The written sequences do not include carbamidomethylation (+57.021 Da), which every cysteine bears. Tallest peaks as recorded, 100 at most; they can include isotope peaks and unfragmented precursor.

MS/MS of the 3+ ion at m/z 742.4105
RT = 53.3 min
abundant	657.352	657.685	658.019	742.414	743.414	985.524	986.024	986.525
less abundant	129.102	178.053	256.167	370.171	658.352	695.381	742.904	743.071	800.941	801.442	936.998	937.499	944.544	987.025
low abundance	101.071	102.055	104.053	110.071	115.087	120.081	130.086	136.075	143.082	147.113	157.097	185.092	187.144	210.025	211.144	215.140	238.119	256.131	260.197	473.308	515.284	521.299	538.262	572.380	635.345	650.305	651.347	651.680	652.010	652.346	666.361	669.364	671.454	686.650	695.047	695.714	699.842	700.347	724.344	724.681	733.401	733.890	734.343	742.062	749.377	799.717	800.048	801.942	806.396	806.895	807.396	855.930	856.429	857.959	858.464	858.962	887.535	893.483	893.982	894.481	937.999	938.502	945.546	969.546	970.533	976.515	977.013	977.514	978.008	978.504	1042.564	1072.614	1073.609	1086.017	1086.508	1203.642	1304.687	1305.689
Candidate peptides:
* AAIPSANPAKTMQGSEVVNVLK [confident, 99%]
Calculated mass: 2224.1886 Da
Mass error: +9.5 ppm
Backbone bonds with an ion: 15 of 21
Protein match: Programmed cell death 6-interacting protein (PDCD6IP, Q8WUM4)
Location: 532-553
Species: Homo sapiens
Observed mass: 2224.210 Da
Identified fragments: Q immonium (101.071) | E immonium (102.055) | M immonium (104.053) | a2 (115.087) | y1-H2O (129.102) | y1-NH3 (130.086) | b2 (143.082) | y1 (147.113) | int PSA-H2O (238.119) | int PSA (256.131) | b3 (256.167) | y2 (260.197) | int PSAN (370.171) | y4 (473.308) | int PSANPA (538.262) | y5 (572.380) | y19³⁺ (657.352) | y19³⁺ iso1 (657.685) | y19³⁺ iso2 (658.019) | y19³⁺ iso3 (658.352) | y6 (671.454) | y20³⁺ (695.047) | y20³⁺ iso1 (695.381) | y20³⁺ iso2 (695.714) | y15²⁺ (800.941) | y15²⁺ iso1 (801.442) | y15²⁺ iso2 (801.942) | y16²⁺ (857.959) | y16²⁺ iso1 (858.464) | y16²⁺ iso2 (858.962) | y17²⁺ (893.483) | y17²⁺ iso1 (893.982) | y17²⁺ iso2 (894.481) | y18²⁺ (936.998) | y18²⁺ iso1 (937.499) | y18²⁺ iso2 (937.999) | y18²⁺ iso3 (938.502) | y9 (944.544) | y9 iso1 (945.546) | y19-H2O²⁺ (976.515) | y19-NH3²⁺ (977.013) | y19-NH3²⁺ iso1 (977.514) | y19-NH3²⁺ iso2 (978.008) | y19-NH3²⁺ iso3 (978.504) | y19²⁺ (985.524) | y19²⁺ iso1 (986.024) | y19²⁺ iso2 (986.525) | y19²⁺ iso3 (987.025) | y10 (1072.614) | y10 iso1 (1073.609) | y11 (1203.642) | y12 (1304.687) | y12 iso1 (1305.689)

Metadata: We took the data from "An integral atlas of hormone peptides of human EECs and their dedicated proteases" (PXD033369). The sample analysed here came from Homo sapiens. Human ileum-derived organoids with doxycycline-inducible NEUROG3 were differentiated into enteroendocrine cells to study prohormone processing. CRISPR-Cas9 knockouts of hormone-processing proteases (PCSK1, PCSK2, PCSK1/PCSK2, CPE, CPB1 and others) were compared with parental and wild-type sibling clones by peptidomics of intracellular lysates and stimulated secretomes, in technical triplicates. Peptides were produced with trypsin as the protease. Instrument | Orbitrap Exploris 480.